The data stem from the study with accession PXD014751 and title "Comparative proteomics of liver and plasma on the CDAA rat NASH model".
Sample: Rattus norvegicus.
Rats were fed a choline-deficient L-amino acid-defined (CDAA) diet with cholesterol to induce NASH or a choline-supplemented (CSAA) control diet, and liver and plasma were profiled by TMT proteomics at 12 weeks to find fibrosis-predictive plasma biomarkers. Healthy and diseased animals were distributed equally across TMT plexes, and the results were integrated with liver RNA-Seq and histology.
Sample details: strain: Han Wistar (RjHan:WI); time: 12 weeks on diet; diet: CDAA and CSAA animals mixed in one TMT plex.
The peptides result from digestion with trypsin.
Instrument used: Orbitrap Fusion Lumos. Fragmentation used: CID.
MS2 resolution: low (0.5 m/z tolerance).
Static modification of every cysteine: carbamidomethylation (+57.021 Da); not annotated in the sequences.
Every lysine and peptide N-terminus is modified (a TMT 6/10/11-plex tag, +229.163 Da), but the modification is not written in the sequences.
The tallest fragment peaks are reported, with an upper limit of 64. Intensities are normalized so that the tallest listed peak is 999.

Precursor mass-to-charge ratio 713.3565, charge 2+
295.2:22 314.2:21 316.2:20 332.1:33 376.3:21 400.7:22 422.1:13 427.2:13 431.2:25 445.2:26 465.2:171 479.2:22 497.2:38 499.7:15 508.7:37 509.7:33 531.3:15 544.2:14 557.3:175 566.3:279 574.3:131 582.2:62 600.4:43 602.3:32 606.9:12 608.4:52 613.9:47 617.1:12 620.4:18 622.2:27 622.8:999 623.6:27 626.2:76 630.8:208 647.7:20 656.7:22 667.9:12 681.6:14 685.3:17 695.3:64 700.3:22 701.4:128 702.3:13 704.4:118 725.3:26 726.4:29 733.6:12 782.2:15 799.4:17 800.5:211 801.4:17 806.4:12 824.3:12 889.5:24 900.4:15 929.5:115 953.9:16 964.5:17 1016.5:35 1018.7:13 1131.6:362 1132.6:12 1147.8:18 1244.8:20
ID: GWEVVESDLY (high, 99%)
Formula: C63[13C]4H97N12[15N]O21
Monoisotopic mass: 1424.7027 Da
Cleavages seen: 6 of 9
Protein: NAD(P)H dehydrogenase [quinone] 1 (Nqo1, P05982)
Measured neutral mass: 1424.698 Da
Specificity: one end was not made by the enzyme
Identified fragments:
y2 295.2
a2 445.2
y4-H2O 479.2
y4 497.2
a3 574.3
b3 602.3
y5 626.2
b4 701.4
b4 iso1 702.3
precursor-H2O^2 704.4
y6 725.3
b5 800.5
b5 iso1 801.4
b6 929.5
b7 1016.5
b8 1131.6
b8 iso1 1132.6